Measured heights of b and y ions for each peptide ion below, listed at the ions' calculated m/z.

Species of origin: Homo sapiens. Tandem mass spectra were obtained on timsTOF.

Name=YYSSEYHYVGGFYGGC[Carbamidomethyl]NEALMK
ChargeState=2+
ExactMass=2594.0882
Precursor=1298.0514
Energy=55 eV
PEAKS
922.412 : 22 <y8>
930.363 : 15 <b7>
979.434 : 100 <y9>
1093.426 : 85 <b8>
1403.608 : 93 <y13>

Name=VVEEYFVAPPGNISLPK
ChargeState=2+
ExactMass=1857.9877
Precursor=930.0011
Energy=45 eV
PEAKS
328.187 : 65 <b3>
357.250 : 61 <y3>
457.229 : 75 <b4>
620.293 : 50 <b5>
671.409 : 21 <y6>
728.430 : 32 <y7>
767.361 : 58 <b6>
825.483 : 51 <y8>
866.429 : 32 <b7>
922.536 : 100 <y9>
937.467 : 65 <b8>
993.573 : 45 <y10>
1092.641 : 75 <y11>
1239.710 : 47 <y12>

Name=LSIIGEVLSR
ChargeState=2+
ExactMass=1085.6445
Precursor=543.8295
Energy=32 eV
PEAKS
201.123 : 33 <b2>
314.207 : 34 <b3>
375.235 : 36 <y3>
474.303 : 18 <y4>
603.346 : 25 <y5>
660.367 : 74 <y6>
773.452 : 100 <y7>
886.536 : 28 <y8>
973.568 : 12 <y9>

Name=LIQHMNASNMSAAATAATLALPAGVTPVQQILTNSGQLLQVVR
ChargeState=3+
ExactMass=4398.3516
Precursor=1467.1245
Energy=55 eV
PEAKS
685.321 : 41 <b13++>
808.413 : 40 <b7>
892.925 : 23 <b18++>
912.562 : 22 <y8>
947.049 : 100 <y17++>
1041.527 : 49 <b21++>
1159.663 : 17 <y22++>
1203.617 : 21 <b25++>
1216.205 : 27 <y23++>

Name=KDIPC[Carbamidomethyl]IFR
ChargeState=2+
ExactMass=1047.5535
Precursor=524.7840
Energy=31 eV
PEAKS
244.129 : 71 <b2>
322.187 : 51 <y2>
357.213 : 40 <b3>
595.302 : 36 <y4>
692.355 : 100 <y5>
727.381 : 30 <b6>
805.439 : 27 <y6>
920.466 : 40 <y7>